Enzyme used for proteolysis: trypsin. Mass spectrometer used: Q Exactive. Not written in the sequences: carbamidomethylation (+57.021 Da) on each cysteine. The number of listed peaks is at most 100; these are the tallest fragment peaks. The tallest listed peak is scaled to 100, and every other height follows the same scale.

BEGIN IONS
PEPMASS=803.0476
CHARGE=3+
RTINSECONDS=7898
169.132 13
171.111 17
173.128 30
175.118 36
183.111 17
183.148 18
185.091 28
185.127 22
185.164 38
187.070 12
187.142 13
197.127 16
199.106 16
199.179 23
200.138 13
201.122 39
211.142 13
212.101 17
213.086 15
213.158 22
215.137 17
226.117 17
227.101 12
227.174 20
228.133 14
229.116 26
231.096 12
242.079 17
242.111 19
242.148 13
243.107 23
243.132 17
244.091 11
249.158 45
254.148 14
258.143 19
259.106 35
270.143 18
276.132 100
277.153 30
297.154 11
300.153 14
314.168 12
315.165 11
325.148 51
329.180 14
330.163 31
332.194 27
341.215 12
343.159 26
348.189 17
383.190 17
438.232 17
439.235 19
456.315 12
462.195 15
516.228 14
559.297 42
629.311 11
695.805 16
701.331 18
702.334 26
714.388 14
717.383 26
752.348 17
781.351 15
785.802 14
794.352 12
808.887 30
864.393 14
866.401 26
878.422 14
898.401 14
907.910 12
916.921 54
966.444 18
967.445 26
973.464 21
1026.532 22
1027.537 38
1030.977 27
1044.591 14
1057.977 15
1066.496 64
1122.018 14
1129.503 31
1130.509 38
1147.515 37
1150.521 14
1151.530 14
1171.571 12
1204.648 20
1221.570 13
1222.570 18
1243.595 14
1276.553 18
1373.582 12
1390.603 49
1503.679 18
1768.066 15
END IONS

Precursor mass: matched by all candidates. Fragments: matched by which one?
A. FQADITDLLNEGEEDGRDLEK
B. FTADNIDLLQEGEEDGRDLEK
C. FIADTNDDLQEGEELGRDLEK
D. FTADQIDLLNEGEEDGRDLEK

Option: A; peptide: FQADITDLLNEGEEDGRDLEK. How many b and y ions match? 15 for A, 4 for B, 3 for C and 10 for D.

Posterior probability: 0.99
Fragment annotation:
258.143	y2-H2O
259.106	b2-NH3
276.132	b2
300.153	ADI internal
330.163	DIT internal
341.215	LLN internal
462.195	b4
695.805	y12++
717.383	y6
752.348	y13++
808.887	y14++
866.401	y15++
907.910	y16-H2O++
916.921	y16++
973.464	y17++
1030.977	y18++
1057.977	b19-NH3++
1066.496	b19++
1129.503	y10-H2O
1130.509	y20++
1147.515	y10
1276.553	y11
1373.582	y12-NH3
1390.603	y12
1503.679	y13